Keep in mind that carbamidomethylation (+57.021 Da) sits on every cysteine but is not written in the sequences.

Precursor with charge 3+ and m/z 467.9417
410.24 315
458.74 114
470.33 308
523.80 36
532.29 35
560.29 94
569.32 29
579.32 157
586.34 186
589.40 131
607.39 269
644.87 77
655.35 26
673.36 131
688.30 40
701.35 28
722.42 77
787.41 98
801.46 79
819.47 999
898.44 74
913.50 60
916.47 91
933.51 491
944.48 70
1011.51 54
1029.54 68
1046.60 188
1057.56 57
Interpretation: ILEINPDHPIIK
Estimated confidence: 0.99
PTMs: none
Calculated mass: 1400.8028 Da
Error: +0.4 ppm
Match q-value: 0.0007
Precursor neutral mass: 1400.803 Da
Peak assignments: {"y4": 470.33, "y5": 607.39, "y6": 722.42, "y7": 819.47, "y7 2+": 410.24, "y8": 933.51, "y9": 1046.60, "y9 2+": 523.80, "y11 2+": 644.87, "b9": 1029.54, "y7-H2O": 801.46, "y8-NH3 2+": 458.74, "y10-H2O 2+": 579.32, "int PDHPI": 560.29, "int PDHPII": 673.36}

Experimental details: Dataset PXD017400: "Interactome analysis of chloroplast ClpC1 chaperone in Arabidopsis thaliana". Species of origin: Arabidopsis thaliana. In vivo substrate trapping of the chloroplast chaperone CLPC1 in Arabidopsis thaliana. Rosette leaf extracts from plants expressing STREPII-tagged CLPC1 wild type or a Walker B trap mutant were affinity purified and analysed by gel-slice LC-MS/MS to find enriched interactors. Recorded for this sample: material: rosette leaf, StrepTactin affinity eluate. Digestion was done with trypsin. Spectra from Q Exactive.